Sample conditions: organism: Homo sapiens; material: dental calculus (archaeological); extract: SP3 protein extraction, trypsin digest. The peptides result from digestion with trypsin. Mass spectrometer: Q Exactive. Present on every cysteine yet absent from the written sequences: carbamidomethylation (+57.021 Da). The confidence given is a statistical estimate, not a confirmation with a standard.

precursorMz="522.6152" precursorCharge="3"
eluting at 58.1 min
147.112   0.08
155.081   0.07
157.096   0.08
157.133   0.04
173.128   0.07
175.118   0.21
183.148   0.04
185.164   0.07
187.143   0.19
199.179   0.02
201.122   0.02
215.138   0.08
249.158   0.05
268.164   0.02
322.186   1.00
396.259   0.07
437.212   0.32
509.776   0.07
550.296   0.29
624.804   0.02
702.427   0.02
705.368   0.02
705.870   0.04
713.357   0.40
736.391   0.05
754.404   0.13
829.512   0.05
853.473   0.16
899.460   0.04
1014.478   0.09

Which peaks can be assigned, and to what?
175.118  y1
322.186  y2
437.212  y3
550.296  y4
713.357  y5
899.460  y7
1014.478  y8
705.368  y12^2
157.096  b2
754.404  b8
853.473  b9
268.164  b6-NH3^2
736.391  b8-H2O
155.081  internal GP
396.259  internal GPLK

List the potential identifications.
GVGPLKN(+0.98)SVYLDFR
ID confidence: firm, 98%

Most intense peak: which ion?
Identity of m/z 322.186: y2 - the last 2 residues (FR), charge 1+.